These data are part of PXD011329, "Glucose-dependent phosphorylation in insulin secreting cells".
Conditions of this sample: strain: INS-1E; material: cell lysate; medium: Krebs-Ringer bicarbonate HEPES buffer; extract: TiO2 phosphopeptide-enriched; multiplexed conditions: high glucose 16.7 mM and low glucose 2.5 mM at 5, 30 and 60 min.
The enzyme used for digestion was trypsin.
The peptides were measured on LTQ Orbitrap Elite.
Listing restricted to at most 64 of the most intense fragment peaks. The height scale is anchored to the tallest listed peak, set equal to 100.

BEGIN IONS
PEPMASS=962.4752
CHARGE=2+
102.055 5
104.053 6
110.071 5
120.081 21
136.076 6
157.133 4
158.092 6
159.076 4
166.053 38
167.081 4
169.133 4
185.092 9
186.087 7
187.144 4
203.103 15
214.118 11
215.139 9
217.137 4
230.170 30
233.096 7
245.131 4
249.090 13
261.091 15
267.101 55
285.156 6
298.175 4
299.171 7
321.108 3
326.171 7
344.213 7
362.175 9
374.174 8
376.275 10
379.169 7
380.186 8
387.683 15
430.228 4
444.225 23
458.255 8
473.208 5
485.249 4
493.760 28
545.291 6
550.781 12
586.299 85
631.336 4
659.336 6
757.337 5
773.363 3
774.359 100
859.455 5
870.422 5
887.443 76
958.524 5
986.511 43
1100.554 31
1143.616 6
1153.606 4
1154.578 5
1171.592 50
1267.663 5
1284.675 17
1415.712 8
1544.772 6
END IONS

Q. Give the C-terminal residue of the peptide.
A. M, that is, methionine.

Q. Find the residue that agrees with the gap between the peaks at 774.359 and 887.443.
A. The interval measures 113.084 and matches leucine or isoleucine (L/I), residue mass 113.084.

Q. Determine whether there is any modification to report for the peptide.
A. Yes: a TMT 6/10/11-plex tag on the N-terminus and oxidation on M15.

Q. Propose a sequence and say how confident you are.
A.
1. (tmt)-NNSNDIVNAIMELTM(ox) | 99%

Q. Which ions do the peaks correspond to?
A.
| m/z | ion |
|---|---|
| 166.05 | y1 |
| 267.10 | y2 |
| 380.19 | y3 |
| 344.21 | b1 |
| 458.26 | b2 |
| 545.29 | b3 |
| 659.34 | b4 |
| 774.36 | b5 |
| 887.44 | b6 |
| 986.51 | b7 |
| 1100.55 | b8 |
| 1171.59 | b9 |
| 1284.68 | b10 |
| 1415.71 | b11 |
| 1544.77 | b12 |
| 203.10 | y2-CH4SO |
| 249.09 | y2-H2O |
| 362.18 | y3-H2O |
| 757.34 | b5-NH3 |
| 870.42 | b6-NH3 |
| 631.34 | a4 |
| 158.09 | internal-NA-CO |
| 186.09 | internal-NA |
| 187.14 | internal-LT-CO |
| 214.12 | internal-VN |
| 215.14 | internal-LT |
| 217.14 | internal-IM-CO |
| 233.10 | internal-ME-CO |
| 245.13 | internal-IM |
| 261.09 | internal-ME |
| 285.16 | internal-VNA |
| 299.17 | internal-NAI |
| 374.17 | internal-IME |
| 102.06 | imm E |
| 104.05 | imm M |
| 230.17 | whole tag |

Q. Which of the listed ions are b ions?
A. b1, b2, b3, b4, b5, b6, b7, b8, b9, b10, b11 and b12.

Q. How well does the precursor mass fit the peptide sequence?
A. The calculated value is m/z 962.4713, and the resulting error is +4.0 ppm.

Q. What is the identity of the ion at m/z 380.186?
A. The m/z 380.186 peak is y3, meaning the last 3 residues (LTM), charge 1+.

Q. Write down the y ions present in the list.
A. y1, y2 and y3.